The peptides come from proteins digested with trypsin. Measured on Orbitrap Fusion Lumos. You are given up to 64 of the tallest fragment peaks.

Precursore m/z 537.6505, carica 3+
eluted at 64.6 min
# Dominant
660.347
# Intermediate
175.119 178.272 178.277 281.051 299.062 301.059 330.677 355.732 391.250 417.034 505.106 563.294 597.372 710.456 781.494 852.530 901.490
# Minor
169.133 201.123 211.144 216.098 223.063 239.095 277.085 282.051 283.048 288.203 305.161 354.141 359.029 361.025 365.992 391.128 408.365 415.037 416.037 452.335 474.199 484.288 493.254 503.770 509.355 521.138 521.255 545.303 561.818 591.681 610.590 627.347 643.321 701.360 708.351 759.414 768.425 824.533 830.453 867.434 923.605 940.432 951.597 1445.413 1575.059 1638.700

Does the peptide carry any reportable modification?
No, none to report.

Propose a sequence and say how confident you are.
#1 RLVDIIAAVPPQYR, almost certain, 99%

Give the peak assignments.
y1 175.119, y5 2+ 330.677, b6 2+ 355.732, b7 2+ 391.250, b4 484.288, y4 563.294, b5 597.372, y5-NH3 643.321, y5 660.347, b6 710.456, y6 759.414, b7 781.494, a8 824.533, y7 830.453, b8 852.530, y8 901.490, a9 923.605, b9 951.597

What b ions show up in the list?
b4, b5, b6, b7, b8 and b9.

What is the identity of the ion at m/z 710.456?
m/z 710.456 represents b6, namely the first 6 residues (RLVDII), charge 1+.

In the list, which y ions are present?
y1, y4, y5, y6, y7 and y8.

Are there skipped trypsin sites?
1 (after R1).